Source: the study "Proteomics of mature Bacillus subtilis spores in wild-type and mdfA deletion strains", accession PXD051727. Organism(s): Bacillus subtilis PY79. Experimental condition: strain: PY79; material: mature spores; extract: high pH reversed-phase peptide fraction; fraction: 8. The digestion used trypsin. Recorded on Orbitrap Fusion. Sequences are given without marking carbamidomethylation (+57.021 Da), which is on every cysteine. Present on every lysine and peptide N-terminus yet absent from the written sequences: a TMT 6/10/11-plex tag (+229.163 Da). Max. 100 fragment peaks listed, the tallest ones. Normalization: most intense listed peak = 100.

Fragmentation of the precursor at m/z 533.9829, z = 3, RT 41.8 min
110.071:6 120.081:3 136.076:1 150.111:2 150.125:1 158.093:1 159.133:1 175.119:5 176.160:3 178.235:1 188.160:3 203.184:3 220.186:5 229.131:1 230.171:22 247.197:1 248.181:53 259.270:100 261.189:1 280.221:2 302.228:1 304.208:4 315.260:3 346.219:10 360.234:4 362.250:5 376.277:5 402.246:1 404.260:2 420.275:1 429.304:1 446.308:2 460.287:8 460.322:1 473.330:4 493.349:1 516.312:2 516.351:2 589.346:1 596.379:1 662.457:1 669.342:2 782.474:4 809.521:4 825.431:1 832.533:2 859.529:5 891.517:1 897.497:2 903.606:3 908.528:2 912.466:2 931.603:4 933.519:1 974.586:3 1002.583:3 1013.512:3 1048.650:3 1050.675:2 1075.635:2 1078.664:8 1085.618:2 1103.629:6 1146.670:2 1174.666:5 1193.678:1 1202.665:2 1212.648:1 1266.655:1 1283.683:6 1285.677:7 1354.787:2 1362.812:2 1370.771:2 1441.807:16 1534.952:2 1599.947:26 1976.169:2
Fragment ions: 120.081 (F immonium); 158.093 (y1-NH3); 175.119 (y1); 229.131 (y2-NH3); 230.171 (tag ion); 596.379 (b7(2+)); 669.342 (y5); 825.431 (y7); 832.533 (b4); 903.606 (a5); 912.466 (y8); 931.603 (b5); 1013.512 (y9); 1050.675 (a6); 1078.664 (b6); 1354.787 (b8)
ID: KTSGVFIM(diox)AR - 40%
Neutral mass: 1598.927 Da